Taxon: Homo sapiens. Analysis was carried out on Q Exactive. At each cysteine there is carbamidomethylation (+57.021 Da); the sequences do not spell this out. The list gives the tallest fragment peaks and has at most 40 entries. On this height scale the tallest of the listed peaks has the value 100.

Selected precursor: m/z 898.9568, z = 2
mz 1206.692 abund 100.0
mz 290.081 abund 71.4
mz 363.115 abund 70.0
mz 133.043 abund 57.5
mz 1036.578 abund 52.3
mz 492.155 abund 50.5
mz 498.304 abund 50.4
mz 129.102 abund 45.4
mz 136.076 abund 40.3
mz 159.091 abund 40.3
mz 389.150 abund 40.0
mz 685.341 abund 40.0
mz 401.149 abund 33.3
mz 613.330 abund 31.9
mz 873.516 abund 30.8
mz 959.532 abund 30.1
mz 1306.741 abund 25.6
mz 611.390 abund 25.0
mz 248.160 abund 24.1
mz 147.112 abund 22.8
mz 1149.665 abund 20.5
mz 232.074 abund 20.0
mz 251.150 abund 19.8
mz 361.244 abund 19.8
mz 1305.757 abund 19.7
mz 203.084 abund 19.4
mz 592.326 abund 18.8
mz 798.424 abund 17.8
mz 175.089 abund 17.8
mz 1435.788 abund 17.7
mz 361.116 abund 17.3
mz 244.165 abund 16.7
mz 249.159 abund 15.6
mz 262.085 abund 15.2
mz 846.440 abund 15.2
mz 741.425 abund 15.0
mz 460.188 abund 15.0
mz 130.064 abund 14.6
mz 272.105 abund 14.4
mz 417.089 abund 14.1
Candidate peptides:
  MACEVGLYYVLHITK (confidence 0.99)
Modified residues: only the fixed ones
Error: -0.6 ppm
Species: Homo sapiens
Precursor neutral mass: 1795.899 Da
Stretches of unproven order: M1-A2, Y9-V10
Interpreted peaks:
mz 1206.692 abund 100.0 = y10+
mz 290.081 abund 71.4 = CE internal
mz 363.115 abund 70.0 = b3+
mz 133.043 abund 57.5 = imm. C(cam)
mz 1036.578 abund 52.3 = y8+
mz 492.155 abund 50.5 = b4+
mz 498.304 abund 50.4 = y4+
mz 129.102 abund 45.4 = y1-H2O+
mz 136.076 abund 40.3 = imm. Y
mz 159.091 abund 40.3 = unassigned
mz 389.150 abund 40.0 = CEV internal
mz 685.341 abund 40.0 = unassigned
mz 401.149 abund 33.3 = unassigned
mz 613.330 abund 31.9 = unassigned
mz 873.516 abund 30.8 = y7+
mz 959.532 abund 30.1 = unassigned
mz 1306.741 abund 25.6 = y11+ iso1
mz 611.390 abund 25.0 = y5+
mz 248.160 abund 24.1 = y2+
mz 147.112 abund 22.8 = y1+
mz 1149.665 abund 20.5 = y9+
mz 232.074 abund 20.0 = AC internal
mz 251.150 abund 19.8 = LH internal
mz 361.244 abund 19.8 = y3+
mz 1305.757 abund 19.7 = y11+
mz 203.084 abund 19.4 = b2+
mz 592.326 abund 18.8 = unassigned
mz 798.424 abund 17.8 = unassigned
mz 175.089 abund 17.8 = a2+
mz 1435.788 abund 17.7 = unassigned
mz 361.116 abund 17.3 = ACE internal
mz 244.165 abund 16.7 = unassigned
mz 249.159 abund 15.6 = unassigned
mz 262.085 abund 15.2 = CE-CO internal
mz 846.440 abund 15.2 = unassigned
mz 741.425 abund 15.0 = unassigned
mz 460.188 abund 15.0 = ACEV internal
mz 130.064 abund 14.6 = unassigned
mz 272.105 abund 14.4 = unassigned
mz 417.089 abund 14.1 = unassigned